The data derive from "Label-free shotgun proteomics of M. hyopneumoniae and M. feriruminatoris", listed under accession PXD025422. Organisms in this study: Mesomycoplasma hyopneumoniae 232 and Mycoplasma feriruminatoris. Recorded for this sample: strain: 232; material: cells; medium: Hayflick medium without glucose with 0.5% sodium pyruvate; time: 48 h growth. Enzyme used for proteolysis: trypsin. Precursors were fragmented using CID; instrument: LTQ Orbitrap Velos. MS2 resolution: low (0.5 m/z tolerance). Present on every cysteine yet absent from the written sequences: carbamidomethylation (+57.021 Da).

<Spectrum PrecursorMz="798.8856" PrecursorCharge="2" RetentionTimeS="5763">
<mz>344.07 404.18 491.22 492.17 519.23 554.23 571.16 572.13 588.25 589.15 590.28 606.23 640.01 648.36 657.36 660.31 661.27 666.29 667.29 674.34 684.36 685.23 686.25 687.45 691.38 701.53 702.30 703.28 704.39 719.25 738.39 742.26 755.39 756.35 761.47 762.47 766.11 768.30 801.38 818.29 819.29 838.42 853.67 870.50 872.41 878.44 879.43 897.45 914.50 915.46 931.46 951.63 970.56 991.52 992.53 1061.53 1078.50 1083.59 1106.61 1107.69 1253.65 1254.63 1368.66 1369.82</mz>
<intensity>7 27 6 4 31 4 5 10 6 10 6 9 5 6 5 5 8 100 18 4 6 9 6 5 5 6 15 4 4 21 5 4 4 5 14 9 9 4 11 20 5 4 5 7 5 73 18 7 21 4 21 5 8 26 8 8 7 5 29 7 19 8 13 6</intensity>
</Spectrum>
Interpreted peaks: 404.18 y4, 519.23 y5 +D, 666.29 y6 +F, 878.44 y8 +VI, 991.52 y9 +L, 1106.61 y10 +D, 1253.65 y11 +F, 1368.66 y12 +D, 344.07 b3 +NND, 491.22 b4 +F, 606.23 b5 +D, 719.25 b6 +L, 818.29 b7 +V, 931.46 b8 +I, 1078.50 b9 +F, 648.36 y6-H2O, 761.47 y7-H2O, 588.25 b5-H2O, 589.15 b5-NH3, 702.30 b6-NH3, 801.38 b7-NH3, 914.50 b8-NH3, 1061.53 b9-NH3, 691.38 a6, 667.29 y6 isotope, 703.28 b6-NH3 isotope, 819.29 b7 isotope, 879.43 y8 isotope, 915.46 b8-NH3 isotope, 992.53 y9 isotope, 1107.69 y10 isotope, 1254.63 y11 isotope, 1369.82 y12 isotope
Best hit: NNDFDLVIFDTAGR
How sure: very strong, 99%
Modified residues: none; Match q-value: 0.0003